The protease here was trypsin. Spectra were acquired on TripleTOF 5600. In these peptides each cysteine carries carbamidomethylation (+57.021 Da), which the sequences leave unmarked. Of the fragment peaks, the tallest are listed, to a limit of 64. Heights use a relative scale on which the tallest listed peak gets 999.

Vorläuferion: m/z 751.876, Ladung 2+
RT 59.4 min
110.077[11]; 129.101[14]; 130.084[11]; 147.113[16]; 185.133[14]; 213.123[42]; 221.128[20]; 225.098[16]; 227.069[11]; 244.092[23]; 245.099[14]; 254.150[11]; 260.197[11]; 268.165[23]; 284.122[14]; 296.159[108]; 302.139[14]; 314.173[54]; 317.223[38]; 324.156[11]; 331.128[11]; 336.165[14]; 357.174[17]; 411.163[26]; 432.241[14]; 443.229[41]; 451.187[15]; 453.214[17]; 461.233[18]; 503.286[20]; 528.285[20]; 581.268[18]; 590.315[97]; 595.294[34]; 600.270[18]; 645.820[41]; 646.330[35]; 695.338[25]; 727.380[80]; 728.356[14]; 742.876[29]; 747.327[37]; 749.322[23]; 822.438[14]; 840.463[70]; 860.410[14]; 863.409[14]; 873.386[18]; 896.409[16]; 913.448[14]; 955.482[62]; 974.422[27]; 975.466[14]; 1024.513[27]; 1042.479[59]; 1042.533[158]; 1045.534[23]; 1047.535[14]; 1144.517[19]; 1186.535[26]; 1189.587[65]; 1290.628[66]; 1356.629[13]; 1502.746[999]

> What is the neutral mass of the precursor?
A neutral mass of 1501.737 Da follows from (m/z − 1.00728) × 2.

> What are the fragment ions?
y1 +K (147.113), y2 +L (260.197), y3 +G (317.223), y4 +D (432.241), y5 +A (503.286), y6 +S (590.315), y7 +H (727.380), y8 +L (840.463), y9 +D (955.482), y10 +S (1042.533), y11 +F (1189.587), y11²⁺ (595.294), y12 +T (1290.628), y12²⁺ (645.820), b2 +(ac)-AV (213.123), b3 +T (314.173), b4 +F (461.233), b8 (913.448), b11 +SAD (1186.535), b13 +GL (1356.629), y1-H2O (129.101), y1-NH3 (130.084), y8-H2O (822.438), y10-H2O (1024.513), b3-H2O (296.159), b4-H2O (443.229), precursor-H2O²⁺ (742.876), precursor (1502.746), HS internal (225.098), ADG internal (244.092), SADG internal (331.128), ADGL internal (357.174), HSAD internal (411.163)

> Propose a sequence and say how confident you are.
(ac)-AVTFSDLHSADGLK
Confidence: confident, 99%
Runners-up: n/a

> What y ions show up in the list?
y1, y2, y3, y4, y5, y6, y7, y8, y9, y10, y11 and y12.

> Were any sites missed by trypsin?
No, none.

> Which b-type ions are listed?
b2, b3, b4, b8, b11 and b13.

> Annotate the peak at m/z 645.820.
That's y12²⁺ at m/z 645.820, in other words the last 12 residues (TFSDLHSADGLK), charge 2+.